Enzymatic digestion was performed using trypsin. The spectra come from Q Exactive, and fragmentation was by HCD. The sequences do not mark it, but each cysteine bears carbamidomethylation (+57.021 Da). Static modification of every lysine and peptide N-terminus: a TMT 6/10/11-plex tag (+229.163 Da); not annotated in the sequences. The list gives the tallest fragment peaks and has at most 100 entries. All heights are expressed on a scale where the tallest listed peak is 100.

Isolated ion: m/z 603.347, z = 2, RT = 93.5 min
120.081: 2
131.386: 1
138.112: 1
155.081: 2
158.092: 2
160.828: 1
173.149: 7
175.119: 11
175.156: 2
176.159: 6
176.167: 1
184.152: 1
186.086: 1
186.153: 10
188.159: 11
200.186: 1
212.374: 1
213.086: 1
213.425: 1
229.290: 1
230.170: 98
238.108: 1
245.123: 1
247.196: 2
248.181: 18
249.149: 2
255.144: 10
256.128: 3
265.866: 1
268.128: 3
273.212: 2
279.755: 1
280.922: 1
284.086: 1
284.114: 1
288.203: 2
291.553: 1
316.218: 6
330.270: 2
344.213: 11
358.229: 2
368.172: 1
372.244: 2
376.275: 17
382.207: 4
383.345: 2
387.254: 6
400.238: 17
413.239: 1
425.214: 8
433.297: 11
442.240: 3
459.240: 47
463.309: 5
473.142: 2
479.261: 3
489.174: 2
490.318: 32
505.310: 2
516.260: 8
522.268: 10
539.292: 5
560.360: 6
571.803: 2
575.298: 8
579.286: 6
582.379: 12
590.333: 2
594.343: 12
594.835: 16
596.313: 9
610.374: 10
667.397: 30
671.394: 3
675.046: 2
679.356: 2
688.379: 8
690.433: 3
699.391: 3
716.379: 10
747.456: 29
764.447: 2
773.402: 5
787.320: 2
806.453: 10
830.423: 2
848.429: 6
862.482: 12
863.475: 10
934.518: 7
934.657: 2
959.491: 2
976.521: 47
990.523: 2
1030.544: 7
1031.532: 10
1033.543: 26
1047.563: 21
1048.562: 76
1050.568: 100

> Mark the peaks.
cleaved tag at 230.170, a1 at 316.218, b1 at 344.213, y1 at 376.275, y2 at 433.297, b2 at 459.240, y3 at 490.318, b3 at 516.260, precursor-H2O++ at 594.343, precursor-NH3++ at 594.835, a5 at 688.379, y5 at 690.433, b5 at 716.379, y6 at 747.456, b6 at 773.402, b7 at 830.423, y7 at 862.482

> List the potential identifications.
NDGSIGGK
Confidence: 0.99

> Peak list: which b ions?
b1, b2, b3, b5, b6 and b7.